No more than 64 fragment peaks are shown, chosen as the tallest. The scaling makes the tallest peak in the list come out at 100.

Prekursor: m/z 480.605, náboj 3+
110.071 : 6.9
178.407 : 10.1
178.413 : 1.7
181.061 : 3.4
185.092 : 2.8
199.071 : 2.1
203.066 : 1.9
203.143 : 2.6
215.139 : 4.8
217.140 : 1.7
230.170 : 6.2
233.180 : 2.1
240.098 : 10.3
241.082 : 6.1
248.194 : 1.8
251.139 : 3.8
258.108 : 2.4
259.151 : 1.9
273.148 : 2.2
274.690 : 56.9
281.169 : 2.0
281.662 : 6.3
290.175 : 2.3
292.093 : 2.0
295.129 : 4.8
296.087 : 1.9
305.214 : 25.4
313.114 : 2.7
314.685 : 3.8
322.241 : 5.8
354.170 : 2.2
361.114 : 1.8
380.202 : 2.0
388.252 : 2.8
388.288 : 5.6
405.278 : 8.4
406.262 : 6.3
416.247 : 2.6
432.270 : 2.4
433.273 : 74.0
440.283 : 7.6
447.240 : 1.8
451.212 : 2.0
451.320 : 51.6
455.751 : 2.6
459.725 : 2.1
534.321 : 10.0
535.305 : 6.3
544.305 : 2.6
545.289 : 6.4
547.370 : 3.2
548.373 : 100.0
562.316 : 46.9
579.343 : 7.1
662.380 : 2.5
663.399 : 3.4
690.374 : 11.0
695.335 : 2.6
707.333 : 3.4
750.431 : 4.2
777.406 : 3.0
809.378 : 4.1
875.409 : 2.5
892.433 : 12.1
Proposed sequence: [TMTpro]-QEQSDPK[TMTpro]
Chance of being right: 0.99
Mods: a TMTpro tag on the N-terminus and a TMTpro tag on K7
Molecular formula: C49[13C]14H104N12[15N]4O21
Cleavages seen: 6 of 6
From protein: Protein PRRC2A (PRRC2A, P48634)
Residues: 90-96
Protein's organism: Homo sapiens
Stretches of unproven order: none
Peak annotations:
- 451.320: y1 +K[TMTpro]
- 548.373: y2 +P
- 274.690: y2^2
- 663.399: y3 +D
- 750.431: y4 +S
- 433.273: b1 +[TMTpro]-Q
- 562.316: b2 +E
- 690.374: b3 +Q
- 777.406: b4 +S
- 892.433: b5 +D
- 544.305: b2-18
- 545.289: b2-17
- 875.409: b5-17
- 405.278: a1
- 534.321: a2
- 662.380: a3
- 203.066: internal SD
- 240.098: internal EQ-18
- 258.108: internal EQ
- 305.214: whole tag

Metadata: The sample derives from Homo sapiens. Sample conditions: strain: HCT116; material: cell lysate; extract: soluble fraction after 48-58 °C heat gradient; multiplexed treatments: water control, O-acetyl-ADP-ribose, ADP-ribose, nicotinamide, NAD, AMP (1 mM each). The proteins were cleaved with trypsin. Instrument: Orbitrap Fusion Lumos; fragmentation: HCD.